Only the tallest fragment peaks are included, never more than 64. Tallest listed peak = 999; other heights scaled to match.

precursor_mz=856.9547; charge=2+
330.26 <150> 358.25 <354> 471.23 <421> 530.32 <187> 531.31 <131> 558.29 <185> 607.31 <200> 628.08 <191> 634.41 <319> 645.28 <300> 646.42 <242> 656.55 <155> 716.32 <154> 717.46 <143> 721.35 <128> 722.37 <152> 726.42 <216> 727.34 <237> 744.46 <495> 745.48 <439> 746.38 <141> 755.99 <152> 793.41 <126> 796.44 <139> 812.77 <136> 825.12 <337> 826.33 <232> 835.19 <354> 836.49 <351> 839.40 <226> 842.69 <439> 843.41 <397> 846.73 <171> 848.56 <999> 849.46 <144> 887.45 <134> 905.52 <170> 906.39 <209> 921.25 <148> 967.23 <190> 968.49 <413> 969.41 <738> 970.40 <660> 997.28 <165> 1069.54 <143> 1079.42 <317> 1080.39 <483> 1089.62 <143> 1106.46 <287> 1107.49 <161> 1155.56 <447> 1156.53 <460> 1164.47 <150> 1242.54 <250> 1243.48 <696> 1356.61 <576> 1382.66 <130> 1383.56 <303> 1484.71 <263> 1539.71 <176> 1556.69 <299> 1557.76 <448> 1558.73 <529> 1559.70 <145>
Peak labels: 330.26 [a1] | 358.25 [b1] | 471.23 [b2] | 607.31 [y5] | 634.41 [b3] | 721.35 [b4] | 906.39 [b6] | 921.25 [y8] | 1079.42 [y10] | 1089.62 [b8-NH3] | 1106.46 [b8] | 1107.49 [b8 M+1] | 1242.54 [y11]
Proposed peptides:
#1 [+229.1629]-QLYSANTVGNFNR: probable
PTMs: a TMT 6/10/11-plex tag on the N-terminus
Elemental formula: C72[13C]4H118N21[15N]O23
Cleavages seen: 7 of 12
Protein: A-type potassium channel modulatory protein DPP6 (DPP6, P42658)
Organism: Homo sapiens
Measured neutral mass: 1711.895 Da
Order not fixed by the main ion series: T7-V8, G9-R13

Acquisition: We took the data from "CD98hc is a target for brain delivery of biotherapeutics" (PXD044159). Sampled organism(s): Homo sapiens. Digestion of the proteins employed trypsin. How were the spectra acquired? On Orbitrap Fusion, using CID. MS2 resolution: low (0.5 m/z tolerance).